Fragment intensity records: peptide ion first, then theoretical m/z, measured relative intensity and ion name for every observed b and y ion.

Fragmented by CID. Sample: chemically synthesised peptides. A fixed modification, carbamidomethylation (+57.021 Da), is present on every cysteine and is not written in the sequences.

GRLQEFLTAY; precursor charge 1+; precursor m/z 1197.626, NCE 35
354.166 : 13 "y(3)"
455.272 : 224 "b(4)"
467.250 : 14 "y(4)"
584.315 : 780 "b(5)"
614.318 : 21 "y(5)"
731.383 : 166 "b(6)"
743.361 : 62 "y(6)"
844.468 : 236 "b(7)"
871.420 : 31 "y(7)"
945.515 : 270 "b(8)"
984.504 : 20 "y(8)"
1016.552 : 1000 "b(9)"
1140.605 : 61 "y(9)"

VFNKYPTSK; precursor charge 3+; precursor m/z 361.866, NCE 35
117.576 : 1 "y(2) 2+"
168.100 : 1 "y(3) 2+"
216.626 : 3 "y(4) 2+"
335.193 : 4 "y(3)"
361.187 : 7 "b(3)"
419.227 : 1000 "y(7) 2+"
425.727 : 13 "b(7) 2+"
432.245 : 834 "y(4)"
469.243 : 16 "b(8) 2+"
489.282 : 91 "b(4)"
595.309 : 146 "y(5)"
652.345 : 74 "b(5)"
723.404 : 20 "y(6)"
749.398 : 1 "b(6)"
837.446 : 1 "y(7)"
850.446 : 1 "b(7)"

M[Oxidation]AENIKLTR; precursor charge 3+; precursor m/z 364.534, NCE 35
138.587 : 1 "y(2) 2+"
175.119 : 33 "y(1)"
195.129 : 69 "y(3) 2+"
219.080 : 61 "b(2)"
259.176 : 81 "y(4) 2+"
276.167 : 116 "y(2)"
315.719 : 45 "y(5) 2+"
348.122 : 23 "b(3)"
352.176 : 31 "b(6) 2+"
372.740 : 111 "y(6) 2+"
389.251 : 392 "y(3)"
408.718 : 33 "b(7) 2+"
437.261 : 628 "y(7) 2+"
459.242 : 19 "b(8) 2+"
462.165 : 21 "b(4)"
472.780 : 1000 "y(8) 2+"
517.346 : 53 "y(4)"
575.249 : 32 "b(5)"
630.430 : 4 "y(5)"
703.344 : 2 "b(6)"
744.473 : 1 "y(6)"
816.428 : 2 "b(7)"

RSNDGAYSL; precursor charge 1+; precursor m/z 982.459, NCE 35
358.183 : 41 "b(3)"
382.197 : 3 "y(3)"
453.234 : 1 "y(4)"
473.210 : 1000 "b(4)"
510.256 : 2 "y(5)"
530.232 : 10 "b(5)"
601.269 : 14 "b(6)"
625.283 : 2 "y(6)"
739.326 : 3 "y(7)"
764.332 : 37 "b(7)"
826.358 : 7 "y(8)"
851.364 : 61 "b(8)"

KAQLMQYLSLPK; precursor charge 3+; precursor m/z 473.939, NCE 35
147.113 : 11 "y(1)"
200.139 : 21 "b(2)"
221.145 : 4 "b(4) 2+"
222.644 : 8 "y(4) 2+"
244.166 : 170 "y(2)"
279.186 : 119 "y(5) 2+"
286.665 : 237 "b(5) 2+"
328.198 : 84 "b(3)"
350.694 : 644 "b(6) 2+"
357.250 : 172 "y(3)"
360.718 : 299 "y(6) 2+"
424.747 : 324 "y(7) 2+"
432.226 : 342 "b(7) 2+"
441.282 : 556 "b(4)"
444.282 : 1000 "y(4)"
488.768 : 341 "b(8) 2+"
490.268 : 105 "y(8) 2+"
532.284 : 176 "b(9) 2+"
546.810 : 108 "y(9) 2+"
557.366 : 621 "y(5)"
572.323 : 559 "b(5)"
588.826 : 68 "b(10) 2+"
610.839 : 19 "y(10) 2+"
637.352 : 44 "b(11) 2+"
646.358 : 10 "y(11) 2+"
700.381 : 349 "b(6)"
720.429 : 903 "y(6)"
848.488 : 323 "y(7)"
863.444 : 187 "b(7)"
976.528 : 7 "b(8)"
979.528 : 2 "y(8)"
1063.560 : 6 "b(9)"
1092.612 : 1 "y(9)"
1176.645 : 1 "b(10)"

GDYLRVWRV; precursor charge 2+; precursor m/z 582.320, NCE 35
173.056 : 2 "b(2)"
274.187 : 8 "y(2)"
280.171 : 1 "y(4) 2+"
336.119 : 14 "b(3)"
358.222 : 3 "y(5) 2+"
414.764 : 7 "y(6) 2+"
449.203 : 6 "b(4)"
460.267 : 20 "y(3)"
496.295 : 1000 "y(7) 2+"
523.780 : 98 "b(8) 2+"
553.809 : 17 "y(8) 2+"
559.335 : 41 "y(4)"
605.304 : 18 "b(5)"
704.373 : 13 "b(6)"
715.436 : 1 "y(5)"
890.452 : 24 "b(7)"
1046.553 : 1 "b(8)"

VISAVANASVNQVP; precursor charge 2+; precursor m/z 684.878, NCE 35
213.160 : 25 "b(2)"
215.139 : 19 "y(2)"
300.192 : 18 "b(3)"
343.198 : 33 "y(3)"
371.229 : 39 "b(4)"
457.241 : 76 "y(4)"
470.297 : 172 "b(5)"
541.334 : 176 "b(6)"
556.309 : 48 "y(5)"
643.341 : 169 "y(6)"
655.377 : 121 "b(7)"
714.378 : 72 "y(7)"
726.414 : 292 "b(8)"
813.446 : 50 "b(9)"
828.421 : 96 "y(8)"
899.458 : 108 "y(9)"
912.515 : 164 "b(10)"
998.527 : 27 "y(10)"
1026.558 : 29 "b(11)"
1069.564 : 13 "y(11)"
1154.616 : 387 "b(12)"
1156.596 : 19 "y(12)"
1253.685 : 1000 "b(13)"

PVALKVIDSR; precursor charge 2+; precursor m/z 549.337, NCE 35
175.119 : 58 "y(1)"
197.128 : 95 "b(2)"
255.176 : 11 "b(5) 2+"
262.151 : 845 "y(2)"
268.166 : 255 "b(3)"
295.169 : 6 "y(5) 2+"
359.216 : 57 "y(6) 2+"
361.252 : 8 "b(7) 2+"
377.178 : 71 "y(3)"
381.250 : 184 "b(4)"
415.758 : 39 "y(7) 2+"
451.277 : 403 "y(8) 2+"
462.282 : 19 "b(9) 2+"
490.262 : 204 "y(4)"
500.811 : 181 "y(9) 2+"
509.345 : 137 "b(5)"
589.330 : 541 "y(5)"
608.413 : 116 "b(6)"
717.425 : 406 "y(6)"
721.497 : 63 "b(7)"
830.509 : 157 "y(7)"
836.524 : 1000 "b(8)"
901.547 : 323 "y(8)"
923.556 : 30 "b(9)"
1000.615 : 15 "y(9)"

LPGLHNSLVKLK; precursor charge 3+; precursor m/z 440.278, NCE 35
147.113 : 3 "y(1)"
211.144 : 37 "b(2)"
244.184 : 6 "y(4) 2+"
260.197 : 21 "y(2)"
268.166 : 4 "b(3)"
316.679 : 26 "b(6) 2+"
344.242 : 3 "y(6) 2+"
360.195 : 56 "b(7) 2+"
381.250 : 5 "b(4)"
388.292 : 12 "y(3)"
401.263 : 38 "y(7) 2+"
416.737 : 29 "b(8) 2+"
466.272 : 4 "b(9) 2+"
469.793 : 34 "y(8) 2+"
487.360 : 68 "y(4)"
518.309 : 16 "b(5)"
530.319 : 13 "b(10) 2+"
554.846 : 261 "y(10) 2+"
586.861 : 29 "b(11) 2+"
600.444 : 30 "y(5)"
603.372 : 1000 "y(11) 2+"
632.352 : 3 "b(6)"
687.476 : 16 "y(6)"
719.383 : 10 "b(7)"
801.519 : 7 "y(7)"
832.468 : 4 "b(8)"
931.536 : 4 "b(9)"
938.578 : 1 "y(8)"
1059.631 : 1 "b(10)"

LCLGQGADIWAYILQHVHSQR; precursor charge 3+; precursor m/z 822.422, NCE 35
264.138 : 1 "y(4) 2+"
274.122 : 64 "b(2)"
303.178 : 1 "y(2)"
382.202 : 8 "y(6) 2+"
387.206 : 32 "b(3)"
390.210 : 13 "y(3)"
444.228 : 10 "b(4)"
446.231 : 3 "y(7) 2+"
502.773 : 9 "y(8) 2+"
527.268 : 23 "y(4)"
559.315 : 6 "y(9) 2+"
572.286 : 28 "b(5)"
626.337 : 13 "y(5)"
629.308 : 9 "b(6)"
676.365 : 19 "y(11) 2+"
700.345 : 22 "b(7)"
763.396 : 26 "y(6)"
769.405 : 37 "y(12) 2+"
815.372 : 2 "b(8)"
825.947 : 6 "y(13) 2+"
883.460 : 66 "y(14) 2+"
891.454 : 9 "y(7)"
918.979 : 73 "y(15) 2+"
928.456 : 10 "b(9)"
947.490 : 460 "y(16) 2+"
969.998 : 11 "b(17) 2+"
1004.538 : 17 "y(8)"
1011.519 : 118 "y(17) 2+"
1038.528 : 13 "b(18) 2+"
1040.030 : 737 "y(18) 2+"
1082.044 : 6 "b(19) 2+"
1096.572 : 1000 "y(19) 2+"
1114.535 : 8 "b(10)"
1117.623 : 9 "y(9)"
1176.587 : 5 "y(20) 2+"
1185.572 : 5 "b(11)"
1280.686 : 6 "y(10)"
1348.635 : 2 "b(12)"
1351.723 : 6 "y(11)"
1461.719 : 1 "b(13)"
1537.802 : 2 "y(12)"
1702.862 : 1 "b(15)"